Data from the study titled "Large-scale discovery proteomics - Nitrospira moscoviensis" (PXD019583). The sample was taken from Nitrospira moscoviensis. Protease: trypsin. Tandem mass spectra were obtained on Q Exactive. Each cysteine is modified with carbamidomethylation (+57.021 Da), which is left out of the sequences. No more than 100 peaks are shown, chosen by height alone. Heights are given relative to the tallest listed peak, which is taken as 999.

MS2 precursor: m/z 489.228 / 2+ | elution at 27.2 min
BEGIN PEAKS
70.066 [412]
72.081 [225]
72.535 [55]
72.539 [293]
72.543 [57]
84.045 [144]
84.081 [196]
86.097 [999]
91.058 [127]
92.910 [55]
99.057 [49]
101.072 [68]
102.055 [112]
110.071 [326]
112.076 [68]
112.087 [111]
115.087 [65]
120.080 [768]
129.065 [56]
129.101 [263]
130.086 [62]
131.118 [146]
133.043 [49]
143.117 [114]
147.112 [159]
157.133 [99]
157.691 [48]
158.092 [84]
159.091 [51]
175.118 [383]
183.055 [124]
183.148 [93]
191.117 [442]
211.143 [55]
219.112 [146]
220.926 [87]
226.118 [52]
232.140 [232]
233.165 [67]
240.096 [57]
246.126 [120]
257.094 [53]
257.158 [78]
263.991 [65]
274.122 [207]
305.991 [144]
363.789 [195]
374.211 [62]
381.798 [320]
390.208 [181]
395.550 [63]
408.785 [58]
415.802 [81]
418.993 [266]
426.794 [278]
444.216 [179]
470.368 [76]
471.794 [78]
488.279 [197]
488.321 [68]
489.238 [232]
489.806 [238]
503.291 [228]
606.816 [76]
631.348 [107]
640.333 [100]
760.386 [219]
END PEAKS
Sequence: LCIM(+15.99)PDGR
Match confidence: 0.95
Modified residues: oxidation on M4 | Elemental formula: C39H68N12O13S2 | Intensity explained: 25% | Bond coverage: 4 of 7 | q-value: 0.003 | Species: Nitrospira moscoviensis | Order not shown by the fragments: L1-C2, I3-M4, P5-D6
Fragment ions:
mz,ion
70.066,imm. P
86.097,imm. L/I
112.087,imm. R-NH3
133.043,imm. C(cam)
158.092,y1-NH3
175.118,y1
232.140,y2
246.126,a2
274.122,b2
444.216,y4